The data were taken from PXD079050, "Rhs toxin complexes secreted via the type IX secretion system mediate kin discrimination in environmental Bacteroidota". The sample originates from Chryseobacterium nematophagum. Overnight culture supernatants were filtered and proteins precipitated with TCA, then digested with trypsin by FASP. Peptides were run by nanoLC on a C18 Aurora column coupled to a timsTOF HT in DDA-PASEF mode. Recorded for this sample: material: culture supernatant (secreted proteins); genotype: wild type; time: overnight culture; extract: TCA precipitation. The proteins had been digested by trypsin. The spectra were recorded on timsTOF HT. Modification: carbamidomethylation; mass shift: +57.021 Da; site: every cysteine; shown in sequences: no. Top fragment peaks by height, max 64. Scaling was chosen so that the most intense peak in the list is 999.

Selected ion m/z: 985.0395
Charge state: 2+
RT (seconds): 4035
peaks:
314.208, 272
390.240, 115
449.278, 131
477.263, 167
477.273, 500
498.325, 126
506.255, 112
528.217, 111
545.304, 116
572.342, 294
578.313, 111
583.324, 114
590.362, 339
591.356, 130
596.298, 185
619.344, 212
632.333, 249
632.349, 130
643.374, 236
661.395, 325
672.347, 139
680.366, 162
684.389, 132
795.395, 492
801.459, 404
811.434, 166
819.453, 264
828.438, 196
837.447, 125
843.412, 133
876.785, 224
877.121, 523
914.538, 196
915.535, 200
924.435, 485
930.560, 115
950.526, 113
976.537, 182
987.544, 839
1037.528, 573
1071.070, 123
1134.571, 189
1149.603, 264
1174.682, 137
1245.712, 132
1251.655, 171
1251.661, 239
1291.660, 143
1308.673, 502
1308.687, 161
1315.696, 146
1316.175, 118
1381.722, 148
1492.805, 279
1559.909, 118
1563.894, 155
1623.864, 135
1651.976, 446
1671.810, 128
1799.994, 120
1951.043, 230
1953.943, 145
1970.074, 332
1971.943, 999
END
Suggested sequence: SILYLAGTILEYSGGLNGK
Confidence: firm
Modified residues: none; Elemental formula: C90H145N21O28; Theoretical neutral mass: 1968.0568 Da; Intensity explained: 45%; Backbone bonds with an ion: 11 of 18; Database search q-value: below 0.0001; Protein match: Iron-sulfur cluster assembly accessory protein (D1631_02690, A0A3M7LFD5); Position in protein: 70-88; Species: Chryseobacterium nematophagum; Observed mass: 1968.064 Da; Order not shown by the fragments: S1-L3, G14-K19
Fragment assignments: y6+ at 545.30; y7+ at 632.33; y8+ at 795.40; y9+ at 924.44; y10+ at 1037.53; y12+ at 1251.66; y13+ at 1308.67; y15+ at 1492.81; y16++ at 828.44; b3+ at 314.21; b4+ at 477.27; b5+ at 590.36; b6+ at 661.40; b8+ at 819.45; b11+ at 1174.68; y13-NH3+ at 1291.66; b5-H2O+ at 572.34; b6-H2O+ at 643.37; b8-H2O+ at 801.46; b9-H2O+ at 914.54; a4+ at 449.28; precursor-NH3++ at 976.54; internal ILY at 390.24; b9-H2O+ iso1 at 915.54